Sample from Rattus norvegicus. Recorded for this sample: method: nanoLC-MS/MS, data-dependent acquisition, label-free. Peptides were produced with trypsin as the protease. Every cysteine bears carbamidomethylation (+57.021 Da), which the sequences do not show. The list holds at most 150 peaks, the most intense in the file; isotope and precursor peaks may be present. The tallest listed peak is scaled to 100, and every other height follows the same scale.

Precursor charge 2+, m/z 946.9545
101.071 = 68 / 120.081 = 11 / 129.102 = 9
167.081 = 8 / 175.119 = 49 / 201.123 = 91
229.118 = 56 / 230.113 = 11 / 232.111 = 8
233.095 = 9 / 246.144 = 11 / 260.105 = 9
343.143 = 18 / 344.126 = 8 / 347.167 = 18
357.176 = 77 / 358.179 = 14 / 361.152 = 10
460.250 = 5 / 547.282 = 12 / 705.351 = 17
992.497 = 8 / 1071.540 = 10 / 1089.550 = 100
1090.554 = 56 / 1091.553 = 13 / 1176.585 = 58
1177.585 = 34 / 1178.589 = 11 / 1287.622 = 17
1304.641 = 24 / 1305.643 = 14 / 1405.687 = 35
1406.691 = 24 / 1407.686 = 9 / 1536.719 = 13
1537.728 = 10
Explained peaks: 101.07 = immonium Q | 175.12 = y(1) | 201.12 = a(2) | 229.12 = b(2) | 230.11 = internal-TQ | 232.11 = internal-QM-CO | 233.10 = internal-MT | 260.11 = internal-QM | 343.14 = internal-QMT-H2O | 347.17 = y(3) | 357.18 = b(3) | 358.18 = b(3) isotope | 361.15 = internal-QMT | 460.25 = y(4) | 547.28 = y(5) | 705.35 = y(7) | 992.50 = y(10) | 1071.54 = y(11)-H2O | 1089.55 = y(11) | 1090.55 = y(11) isotope | 1091.55 = y(11) 2nd isotope | 1176.59 = y(12) | 1177.59 = y(12) isotope | 1178.59 = y(12) 2nd isotope | 1287.62 = y(13)-NH3 | 1304.64 = y(13) | 1305.64 = y(13) isotope | 1405.69 = y(14) | 1406.69 = y(14) isotope | 1407.69 = y(14) 2nd isotope | 1536.72 = y(15) | 1537.73 = y(15) isotope
Proposed peptides:
  DIQMTQSPSSLSASLGDR [near certain, 99%]
Modified residues: none; Formula: C76H129N23O31S; Theoretical neutral mass: 1891.8946 Da; Precursor mass error: -0.1 ppm; Explained intensity: 95%; Bond coverage: 12 of 17; Protein match: Ig-like domain-containing protein (A0ABK0LY13); Organism: Rattus norvegicus; Observed mass: 1891.894 Da; Cleavage: one end was not made by the enzyme; Order not fixed by the main ion series: D1-I2, S9-L11, S12-A13, G16-D17